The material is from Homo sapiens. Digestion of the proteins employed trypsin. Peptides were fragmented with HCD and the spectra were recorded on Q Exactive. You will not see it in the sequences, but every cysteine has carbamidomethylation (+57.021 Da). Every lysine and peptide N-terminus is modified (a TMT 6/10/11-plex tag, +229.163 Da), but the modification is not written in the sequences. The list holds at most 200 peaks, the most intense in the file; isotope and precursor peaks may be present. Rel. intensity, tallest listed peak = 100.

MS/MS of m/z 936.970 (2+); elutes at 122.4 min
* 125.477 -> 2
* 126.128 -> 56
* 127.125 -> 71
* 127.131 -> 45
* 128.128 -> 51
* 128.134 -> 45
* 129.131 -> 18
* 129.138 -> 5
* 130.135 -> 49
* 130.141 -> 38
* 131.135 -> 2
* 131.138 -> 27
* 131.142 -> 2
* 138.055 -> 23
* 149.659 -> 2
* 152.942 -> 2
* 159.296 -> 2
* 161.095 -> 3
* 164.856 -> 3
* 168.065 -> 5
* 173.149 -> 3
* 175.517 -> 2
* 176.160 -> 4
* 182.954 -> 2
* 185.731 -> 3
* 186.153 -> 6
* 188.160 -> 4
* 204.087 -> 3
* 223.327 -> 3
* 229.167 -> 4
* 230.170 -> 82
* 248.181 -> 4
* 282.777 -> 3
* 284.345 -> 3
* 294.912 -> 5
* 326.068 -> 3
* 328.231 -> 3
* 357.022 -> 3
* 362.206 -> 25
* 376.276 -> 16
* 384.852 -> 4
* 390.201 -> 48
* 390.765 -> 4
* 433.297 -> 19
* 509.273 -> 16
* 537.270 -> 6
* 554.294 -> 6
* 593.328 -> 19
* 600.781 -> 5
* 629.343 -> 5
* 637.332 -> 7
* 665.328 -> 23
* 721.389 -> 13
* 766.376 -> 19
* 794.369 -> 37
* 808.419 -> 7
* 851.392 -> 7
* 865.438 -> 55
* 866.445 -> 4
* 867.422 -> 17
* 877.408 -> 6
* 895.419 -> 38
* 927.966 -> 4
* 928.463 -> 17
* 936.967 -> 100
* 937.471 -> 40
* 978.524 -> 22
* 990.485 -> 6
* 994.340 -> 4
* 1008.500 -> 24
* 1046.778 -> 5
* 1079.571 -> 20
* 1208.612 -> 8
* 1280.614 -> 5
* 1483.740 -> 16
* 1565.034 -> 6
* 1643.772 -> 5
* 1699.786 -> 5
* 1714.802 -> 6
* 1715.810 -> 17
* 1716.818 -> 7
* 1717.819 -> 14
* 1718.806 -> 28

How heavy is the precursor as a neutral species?
Neutral mass = 2 × (m/z − 1.00728) = 1871.925 Da.

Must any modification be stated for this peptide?
No.

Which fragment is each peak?
376.276 is y1 | 433.297 is y2 | 593.328 is y3 | 721.389 is y4 | 808.419 is y5 | 865.438 is y6 | 978.524 is y7 | 1079.571 is y8 | 1208.612 is y9 | 1483.740 is y11 | 390.201 is b1 | 537.270 is b2 | 665.328 is b3 | 794.369 is b4 | 895.419 is b5 | 1008.500 is b6 | 1280.614 is b9 | 877.408 is b5-H2O | 990.485 is b6-H2O | 362.206 is a1 | 509.273 is a2 | 637.332 is a3 | 766.376 is a4 | 867.422 is a5 | 927.966 is precursor-H2O^2 | 928.463 is precursor-NH3^2 | 936.967 is precursor^2 | 230.170 is tag ion | 126.128 is reporter | 127.125 is reporter | 127.131 is reporter | 128.128 is reporter | 128.134 is reporter | 129.131 is reporter | 129.138 is reporter | 130.135 is reporter | 130.141 is reporter | 131.135 is reporter | 131.138 is reporter | 131.142 is reporter | 866.445 is y6 isotope | 937.471 is precursor^2 isotope

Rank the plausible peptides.
CFQETIGSQCGK (0.99)

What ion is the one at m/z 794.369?
The ion at m/z 794.369 is b4, corresponding to the first 4 residues (CFQE), charge 1+.

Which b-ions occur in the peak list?
b1, b2, b3, b4, b5, b6 and b9.